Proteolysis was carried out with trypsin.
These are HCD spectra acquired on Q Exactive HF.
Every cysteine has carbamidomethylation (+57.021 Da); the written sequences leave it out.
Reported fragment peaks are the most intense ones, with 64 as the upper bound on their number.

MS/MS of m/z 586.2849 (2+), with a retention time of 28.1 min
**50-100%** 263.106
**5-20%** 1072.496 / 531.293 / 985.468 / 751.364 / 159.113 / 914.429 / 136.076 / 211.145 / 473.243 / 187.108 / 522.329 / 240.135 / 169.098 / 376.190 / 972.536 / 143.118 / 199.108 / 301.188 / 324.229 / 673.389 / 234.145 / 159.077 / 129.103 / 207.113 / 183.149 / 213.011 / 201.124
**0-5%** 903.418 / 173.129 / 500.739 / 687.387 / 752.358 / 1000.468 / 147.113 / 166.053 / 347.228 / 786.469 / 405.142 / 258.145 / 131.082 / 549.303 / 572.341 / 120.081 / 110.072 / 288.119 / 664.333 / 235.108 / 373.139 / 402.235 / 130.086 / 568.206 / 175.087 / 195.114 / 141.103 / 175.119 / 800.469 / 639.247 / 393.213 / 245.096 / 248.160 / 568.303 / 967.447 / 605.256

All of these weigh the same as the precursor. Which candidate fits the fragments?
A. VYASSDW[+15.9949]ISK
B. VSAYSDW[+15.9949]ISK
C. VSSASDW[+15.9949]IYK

B fits best. Matches (b and y ions) = 8 for A, 12 for B and 4 for C.

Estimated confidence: 90%
Ion assignments:
129.10 y1-H2O
130.09 y1-NH3
136.08 Imm-Y
147.11 y1
159.11 a2
169.10 b2-H2O
187.11 b2
234.15 y2
240.14 b3-H2O
258.15 b3
347.23 y3
376.19 y6++
405.14 SDW[+15.9949] internal
531.29 y4-H2O
549.30 y4
568.21 YSDW[+15.9949] internal
605.26 b6-H2O
664.33 y5
751.36 y6
914.43 y7
967.45 y8-H2O
985.47 y8
1072.50 y9